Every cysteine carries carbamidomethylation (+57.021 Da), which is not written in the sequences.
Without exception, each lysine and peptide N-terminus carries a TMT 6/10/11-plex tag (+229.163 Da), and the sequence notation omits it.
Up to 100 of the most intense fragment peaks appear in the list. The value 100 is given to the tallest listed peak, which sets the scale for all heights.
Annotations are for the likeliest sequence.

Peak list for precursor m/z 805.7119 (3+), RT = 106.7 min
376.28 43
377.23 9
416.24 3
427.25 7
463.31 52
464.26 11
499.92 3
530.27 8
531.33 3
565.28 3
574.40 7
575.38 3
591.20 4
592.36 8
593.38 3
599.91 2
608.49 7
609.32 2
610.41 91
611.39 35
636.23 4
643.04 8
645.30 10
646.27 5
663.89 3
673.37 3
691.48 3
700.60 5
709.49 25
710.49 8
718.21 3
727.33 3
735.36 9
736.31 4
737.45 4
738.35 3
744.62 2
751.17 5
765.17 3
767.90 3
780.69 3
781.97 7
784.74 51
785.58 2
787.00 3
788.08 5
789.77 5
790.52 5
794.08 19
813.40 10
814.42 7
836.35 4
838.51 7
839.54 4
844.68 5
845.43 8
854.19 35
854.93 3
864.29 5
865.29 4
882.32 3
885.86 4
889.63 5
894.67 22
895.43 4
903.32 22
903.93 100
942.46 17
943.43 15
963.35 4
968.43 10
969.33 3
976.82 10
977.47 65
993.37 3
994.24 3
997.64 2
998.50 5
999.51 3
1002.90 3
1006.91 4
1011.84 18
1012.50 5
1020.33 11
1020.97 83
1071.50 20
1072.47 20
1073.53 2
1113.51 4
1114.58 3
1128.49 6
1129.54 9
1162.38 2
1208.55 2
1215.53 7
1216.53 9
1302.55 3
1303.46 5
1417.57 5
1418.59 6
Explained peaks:
376.28 y1
377.23 y1 isotope
416.24 b1
463.31 y2
464.26 y2 isotope
530.27 b2
531.33 b2 isotope
610.41 y3
611.39 y3 isotope
643.04 b10-H2O++
645.30 b3
646.27 b3 isotope
691.48 y4-H2O
709.49 y4
710.49 y4 isotope
813.40 b5
838.51 y5
839.54 y5 isotope
854.19 b13++
885.86 y14++
894.67 b14-H2O++
903.32 b14++
942.46 b6
976.82 b15++
998.50 y6
999.51 y6 isotope
1020.33 b16++
1071.50 b7
1113.51 y7
1114.58 y7 isotope
1128.49 b8
1215.53 b9
1302.55 b10
1417.57 b11
Leading candidate: WNS(fo)PAEEGSSDCEVFSK, highly likely, 90%
Precursor error: +1.5 ppm | Matched intensity: 45% | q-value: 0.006 | From protein: Heat shock 70 kDa protein 4 (HSPA4, P34932) | Organism: Homo sapiens | Order not fixed by the main ion series: P4-A5

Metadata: Taxonomy: Homo sapiens. Sample conditions: run type: fraction series; strain: Jurkat; material: cells; health: T-cell acute lymphoblastic leukemia cell line; time: 4 hours; tmt channels: vehicle (DMSO) x3, ALV1 1 µM, ALV2 1 µM; fraction: 5. Enzyme used for proteolysis: trypsin. How were the spectra acquired? On Orbitrap Fusion Lumos, using CID. Expect fragment mass errors of up to 0.5 m/z.